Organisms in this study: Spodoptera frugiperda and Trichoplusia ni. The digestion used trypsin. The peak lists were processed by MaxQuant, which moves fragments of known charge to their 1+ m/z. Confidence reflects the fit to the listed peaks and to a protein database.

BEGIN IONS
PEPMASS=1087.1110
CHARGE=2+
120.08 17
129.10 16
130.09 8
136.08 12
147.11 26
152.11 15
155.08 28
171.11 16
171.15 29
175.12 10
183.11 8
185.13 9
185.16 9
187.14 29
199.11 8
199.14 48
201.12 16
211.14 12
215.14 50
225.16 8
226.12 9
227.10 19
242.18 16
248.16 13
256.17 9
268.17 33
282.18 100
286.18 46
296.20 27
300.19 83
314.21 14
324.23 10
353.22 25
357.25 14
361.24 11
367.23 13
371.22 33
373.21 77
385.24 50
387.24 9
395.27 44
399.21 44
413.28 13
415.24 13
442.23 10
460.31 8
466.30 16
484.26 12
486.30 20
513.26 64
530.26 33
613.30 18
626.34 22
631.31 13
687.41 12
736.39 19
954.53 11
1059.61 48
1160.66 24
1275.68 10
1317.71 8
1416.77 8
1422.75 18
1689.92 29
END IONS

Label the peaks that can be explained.
147.11	y1+ +K
373.21	y3+ +PE
486.30	y4+ +L
736.39	y6+ +SY
1059.61	y9+ +PLL
1160.66	y10+ +T
1275.68	y11+ +D
1422.75	y12+ +F
1689.92	y15+ +PGL
199.14	b2+ +VV
300.19	b3+ +T
413.28	b4+ +I
129.10	y1-H2O+
130.09	y1-NH3+
282.18	b3-H2O+
395.27	b4-H2O+
466.30	b5-H2O+
171.15	a2+
155.08	internal-PG
171.11	internal-GL
183.11	internal-VT-H2O
185.13	internal-IA
187.14	internal-TI-CO
199.11	internal-TP
201.12	internal-VT
211.14	internal-PL
215.14	internal-TI
226.12	internal-APG
227.10	internal-PE
268.17	internal-PGL
286.18	internal-TIA
296.20	internal-VTI-H2O
314.21	internal-VTI
324.23	internal-PLL
385.24	internal-VTIA
415.24	internal-PGLF
530.26	internal-PGLFD
631.31	internal-PGLFDT
687.41	internal-PLLSYL
120.08	immonium F
136.08	immonium Y

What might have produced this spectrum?
VVTIAPGLFDTPLLSYLPEK (prob. 0.99)